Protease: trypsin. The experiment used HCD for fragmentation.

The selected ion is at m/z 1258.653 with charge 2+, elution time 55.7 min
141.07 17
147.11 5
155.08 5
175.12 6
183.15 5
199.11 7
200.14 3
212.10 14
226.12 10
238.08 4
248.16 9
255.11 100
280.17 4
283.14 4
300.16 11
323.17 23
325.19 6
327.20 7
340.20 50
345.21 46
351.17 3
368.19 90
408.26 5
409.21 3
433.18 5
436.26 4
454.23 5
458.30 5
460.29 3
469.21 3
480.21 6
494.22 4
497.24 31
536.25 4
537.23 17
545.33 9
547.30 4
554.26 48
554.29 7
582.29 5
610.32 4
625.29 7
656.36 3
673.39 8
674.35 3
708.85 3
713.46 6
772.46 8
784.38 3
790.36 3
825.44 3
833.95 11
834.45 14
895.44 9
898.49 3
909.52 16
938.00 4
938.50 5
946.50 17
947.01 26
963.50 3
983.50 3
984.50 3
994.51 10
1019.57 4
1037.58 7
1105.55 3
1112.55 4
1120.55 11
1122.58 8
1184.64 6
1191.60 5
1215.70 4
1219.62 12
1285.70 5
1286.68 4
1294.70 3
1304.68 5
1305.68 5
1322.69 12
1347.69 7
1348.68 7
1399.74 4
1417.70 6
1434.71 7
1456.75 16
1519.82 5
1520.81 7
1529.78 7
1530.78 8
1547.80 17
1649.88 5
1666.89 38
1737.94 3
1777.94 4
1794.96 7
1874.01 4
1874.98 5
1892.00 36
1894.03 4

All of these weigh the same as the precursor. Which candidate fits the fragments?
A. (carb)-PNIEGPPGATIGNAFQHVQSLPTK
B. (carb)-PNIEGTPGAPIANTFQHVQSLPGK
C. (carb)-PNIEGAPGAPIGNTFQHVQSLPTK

Select C ((carb)-PNIEGAPGAPIGNTFQHVQSLPTK).

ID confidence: firm
Peak assignments: b(1)+ 141.07, y(1)+ 147.11, int. PG 155.08, int. PT 199.11, int. GAP 226.12, b(2)-NH3+ 238.08, y(2)+ 248.16, b(2)+ 255.11, int. GAPG 283.14, int. IEG 300.16, int. PGAP 323.17, y(3)-H2O+ 327.20, a(3)+ 340.20, y(3)+ 345.21, b(3)-NH3+ 351.17, b(3)+ 368.19, int. PGAPI 436.26, y(4)+ 458.30, b(4)-NH3+ 480.21, b(4)+ 497.24, b(5)-H2O+ 536.25, b(5)-NH3+ 537.23, y(5)+ 545.33, b(5)+ 554.26, b(6)+ 625.29, y(6)-NH3+ 656.36, y(6)+ 673.39, y(7)+ 772.46, y(15)-NH3++ 825.44, y(15)++ 833.95, y(15)++ 13C 834.45, y(8)+ 909.52, y(18)-NH3++ 938.00, y(18)-NH3++ 13C 938.50, y(18)++ 946.50, y(18)++ 13C 947.01, y(9)-H2O+ 1019.57, y(9)+ 1037.58, y(10)+ 1184.64, y(11)+ 1285.70, y(12)+ 1399.74, y(13)+ 1456.75, y(15)+ 1666.89, y(16)+ 1737.94, y(17)-NH3+ 1777.94, y(17)+ 1794.96, y(18)-NH3+ 1874.98, y(18)+ 1892.00